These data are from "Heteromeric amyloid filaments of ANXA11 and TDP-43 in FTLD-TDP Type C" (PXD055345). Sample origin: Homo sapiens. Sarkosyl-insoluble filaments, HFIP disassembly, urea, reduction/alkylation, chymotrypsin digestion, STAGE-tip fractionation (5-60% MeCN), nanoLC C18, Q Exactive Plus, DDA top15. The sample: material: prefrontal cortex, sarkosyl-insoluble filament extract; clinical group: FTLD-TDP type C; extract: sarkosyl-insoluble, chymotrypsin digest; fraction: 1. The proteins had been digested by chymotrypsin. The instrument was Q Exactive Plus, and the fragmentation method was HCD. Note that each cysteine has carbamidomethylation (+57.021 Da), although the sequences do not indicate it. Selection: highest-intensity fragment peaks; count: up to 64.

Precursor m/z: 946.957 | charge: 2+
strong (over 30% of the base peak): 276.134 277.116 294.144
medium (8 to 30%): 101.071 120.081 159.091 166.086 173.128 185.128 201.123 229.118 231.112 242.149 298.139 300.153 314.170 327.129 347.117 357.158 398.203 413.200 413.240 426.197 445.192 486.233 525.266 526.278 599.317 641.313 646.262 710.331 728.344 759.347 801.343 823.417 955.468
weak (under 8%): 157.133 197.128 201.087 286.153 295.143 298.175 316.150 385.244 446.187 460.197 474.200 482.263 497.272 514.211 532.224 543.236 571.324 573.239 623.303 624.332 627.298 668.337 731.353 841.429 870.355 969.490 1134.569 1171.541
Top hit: IAEVWCPVTDLDSIQF
Posterior probability: 0.99
Share of listed intensity explained: 61% | Cleavages seen: 9 of 15 | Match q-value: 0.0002 | Source protein: V-type proton ATPase 116 kDa subunit a 1 (ATP6V0A1, Q93050) | Organism: Homo sapiens
Identified fragments: 101.071: immonium Q, 120.081: immonium F, 157.133: a2, 159.091: immonium W, 166.086: y1, 185.128: b2, 276.134: y2-18, 277.116: y2-17, 294.144: y2, 298.139: VTD-18 internal, 298.175: PVT internal, 300.153: AEV internal, 314.170: b3, 316.150: VTD internal, 357.158: CPV internal, 385.244: a4, 413.200: PVTD internal, 413.240: b4, 445.192: TDLD internal, 446.187: VWC internal, 486.233: AEVW internal, 543.236: VWCP internal, 571.324: a5, 599.317: b5, 641.313: PVTDLD internal, 731.353: a6, 759.347: b6, 955.468: b8, 1134.569: y10, 1171.541: b10